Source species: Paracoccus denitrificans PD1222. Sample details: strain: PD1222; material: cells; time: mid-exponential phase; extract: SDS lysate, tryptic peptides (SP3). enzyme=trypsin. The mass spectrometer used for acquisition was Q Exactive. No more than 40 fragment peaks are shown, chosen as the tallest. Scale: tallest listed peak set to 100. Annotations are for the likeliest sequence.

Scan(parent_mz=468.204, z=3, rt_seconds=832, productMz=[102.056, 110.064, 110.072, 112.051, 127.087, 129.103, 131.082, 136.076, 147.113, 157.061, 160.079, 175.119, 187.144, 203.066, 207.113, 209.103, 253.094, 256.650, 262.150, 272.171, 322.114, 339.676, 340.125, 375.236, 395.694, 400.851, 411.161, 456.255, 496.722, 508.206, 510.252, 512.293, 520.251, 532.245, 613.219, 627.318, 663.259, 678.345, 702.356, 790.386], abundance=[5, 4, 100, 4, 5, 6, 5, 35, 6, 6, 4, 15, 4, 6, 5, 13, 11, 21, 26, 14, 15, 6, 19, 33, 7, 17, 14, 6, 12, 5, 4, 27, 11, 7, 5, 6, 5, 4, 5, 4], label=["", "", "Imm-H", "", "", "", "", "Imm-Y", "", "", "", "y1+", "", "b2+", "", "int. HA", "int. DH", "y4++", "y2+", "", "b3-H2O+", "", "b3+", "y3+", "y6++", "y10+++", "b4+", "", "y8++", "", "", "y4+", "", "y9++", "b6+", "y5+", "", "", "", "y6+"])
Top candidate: SDHASDYDHLSR
Posterior probability: 99%
Modified residues: none
Elemental formula: C57H83N19O23
Calculated monoisotopic mass: 1401.5909 Da
Explained intensity: 77%
Bonds covered: 9 of 11
Order not fixed by the main ion series: S1-D2, S5-D6